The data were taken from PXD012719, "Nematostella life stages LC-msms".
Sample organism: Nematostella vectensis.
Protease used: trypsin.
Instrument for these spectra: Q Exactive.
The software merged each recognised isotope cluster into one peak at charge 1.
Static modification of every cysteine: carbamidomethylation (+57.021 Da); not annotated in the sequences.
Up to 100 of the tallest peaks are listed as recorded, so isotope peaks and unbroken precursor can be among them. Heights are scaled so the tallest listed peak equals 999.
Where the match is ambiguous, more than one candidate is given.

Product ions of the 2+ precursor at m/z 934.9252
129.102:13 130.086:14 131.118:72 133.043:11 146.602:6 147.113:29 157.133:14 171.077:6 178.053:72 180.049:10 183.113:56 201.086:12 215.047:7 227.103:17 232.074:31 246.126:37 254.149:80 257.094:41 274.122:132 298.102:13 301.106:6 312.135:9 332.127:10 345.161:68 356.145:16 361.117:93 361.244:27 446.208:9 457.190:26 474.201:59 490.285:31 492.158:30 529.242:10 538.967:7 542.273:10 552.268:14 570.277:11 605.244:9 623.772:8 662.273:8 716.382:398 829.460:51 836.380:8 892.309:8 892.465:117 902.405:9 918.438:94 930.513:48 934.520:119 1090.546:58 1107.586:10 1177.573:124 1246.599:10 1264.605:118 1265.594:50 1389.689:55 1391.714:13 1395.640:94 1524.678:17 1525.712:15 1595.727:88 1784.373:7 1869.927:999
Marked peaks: 147.113 y1; 361.244 y3; 490.285 y4; 716.382 y6; 829.460 y7; 930.513 y8; 1090.546 y9; 1177.573 y10; 1264.605 y11; 1395.640 y12; 1524.678 y13; 1595.727 y14; 274.122 b2; 345.161 b3; 474.201 b4; 605.244 b5; 129.102 y1-H2O; 130.086 y1-NH3; 1246.599 y11-H2O; 246.126 a2; 446.208 a4; 201.086 int(AE); 227.103 int(PE); 232.074 int(CA); 332.127 int(AEM); 356.145 int(PEE); 361.117 int(CAE); 457.190 int(PEET); 492.158 int(CAEM); 570.277 int(PEETI); 133.043 imm C(cam)
Putative peptide: LCAEMSSCTLPEETIK (99%)
Modifications: only the fixed ones | Formula: C76H129N19O29S3 | Calculated mass: 1867.8366 Da | Error: -0.4 ppm | Explained intensity: 46% | Cleavages seen: 12 of 15 | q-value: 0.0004 | Neutral mass: 1867.836 Da | Order not fixed by the main ion series: L1-C2, P11-E12, T14-I15